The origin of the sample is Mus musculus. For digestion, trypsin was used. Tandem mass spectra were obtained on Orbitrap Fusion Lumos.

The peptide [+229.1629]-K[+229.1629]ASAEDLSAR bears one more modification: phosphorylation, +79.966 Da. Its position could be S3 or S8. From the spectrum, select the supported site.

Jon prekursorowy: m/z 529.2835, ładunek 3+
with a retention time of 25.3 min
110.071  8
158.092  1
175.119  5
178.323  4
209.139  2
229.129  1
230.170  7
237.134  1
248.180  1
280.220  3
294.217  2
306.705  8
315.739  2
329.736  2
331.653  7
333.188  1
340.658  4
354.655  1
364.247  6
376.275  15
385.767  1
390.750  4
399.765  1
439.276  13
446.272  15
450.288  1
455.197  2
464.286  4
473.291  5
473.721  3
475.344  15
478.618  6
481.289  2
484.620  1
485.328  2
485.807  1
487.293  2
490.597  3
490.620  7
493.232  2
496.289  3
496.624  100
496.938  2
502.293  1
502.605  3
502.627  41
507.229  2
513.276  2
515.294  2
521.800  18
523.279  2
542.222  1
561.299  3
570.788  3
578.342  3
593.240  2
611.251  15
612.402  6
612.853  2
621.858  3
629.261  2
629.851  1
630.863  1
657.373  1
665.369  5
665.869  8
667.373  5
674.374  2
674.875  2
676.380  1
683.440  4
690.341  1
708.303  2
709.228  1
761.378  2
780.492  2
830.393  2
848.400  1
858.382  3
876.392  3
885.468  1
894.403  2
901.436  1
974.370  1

Answer: S3 ([+229.1629]-K[+229.1629]AS[+79.9663]AEDLSAR). Ion evidence (y4 at 446.272, y5 at 561.299 and b6^2 at 570.788) fits S3, not S8.

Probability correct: 0.99
Ion assignments: 158.092 (y1-17); 175.119 (y1); 229.129 (y2-17); 230.170 (tag ion); 294.217 (b1^2); 329.736 (b2^2); 333.188 (y3); 364.247 (b3-98^2); 399.765 (b4-98^2); 446.272 (y4); 464.286 (b5-98^2); 496.624 (precursor-98^3); 513.276 (b5^2); 521.800 (b6-98^2); 523.279 (precursor-18^3); 561.299 (y5); 570.788 (b6^2); 578.342 (b7-98^2); 621.858 (b8-98^2); 657.373 (b9-98^2); 690.341 (y6); 761.378 (y7); 830.393 (y8-98); 901.436 (y9-98)